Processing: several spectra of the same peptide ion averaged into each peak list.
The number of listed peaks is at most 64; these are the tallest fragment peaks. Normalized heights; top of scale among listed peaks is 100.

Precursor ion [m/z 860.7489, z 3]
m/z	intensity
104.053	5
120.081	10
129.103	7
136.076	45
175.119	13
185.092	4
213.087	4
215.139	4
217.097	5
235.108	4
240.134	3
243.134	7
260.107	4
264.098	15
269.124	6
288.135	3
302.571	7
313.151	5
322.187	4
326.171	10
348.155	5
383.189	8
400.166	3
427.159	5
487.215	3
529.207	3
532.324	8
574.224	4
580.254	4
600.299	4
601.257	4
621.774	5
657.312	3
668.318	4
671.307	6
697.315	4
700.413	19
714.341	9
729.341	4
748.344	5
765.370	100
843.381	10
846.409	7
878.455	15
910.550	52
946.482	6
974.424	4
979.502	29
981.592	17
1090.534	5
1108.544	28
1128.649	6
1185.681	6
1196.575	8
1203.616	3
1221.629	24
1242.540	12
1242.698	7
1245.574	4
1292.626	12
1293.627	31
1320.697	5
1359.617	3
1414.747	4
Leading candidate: [Acetyl]-AKEDN[Deamidated]IEMQGTVLETLPNTMFR (secure, 98%)
Modified residues: acetylation on the N-terminus and deamidation on N5
Calculated mass: 2579.2247 Da
Bonds covered: 11 of 21
Source protein: Translation initiation factor IF-1 (infA, P69222)
Location: 2-23
Taxon: Escherichia coli
Order not fixed by the main ion series: A1-E7, M8-G10, N18-M20
Fragment annotation: y1 (175.119); y2 (322.187); y5 (668.318); y6 (765.370); y6^2 (383.189); y7 (878.455); y8 (979.502); y9 (1108.544); y10 (1221.629); y11 (1320.697); b7 (843.381); b10^2 (580.254); b12 (1359.617); y6-NH3 (748.344); y9-H2O (1090.534); y10-H2O (1203.616); b11-H2O (1242.540); b11-H2O^2 (621.774); b12-H2O^2 (671.307); internal-TL (215.139); internal-IE (243.134); internal-MQ (260.107); internal-PNT (313.151); imm M (104.053); imm F (120.081)

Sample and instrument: Source species: Escherichia coli. Fragmentation method: HCD.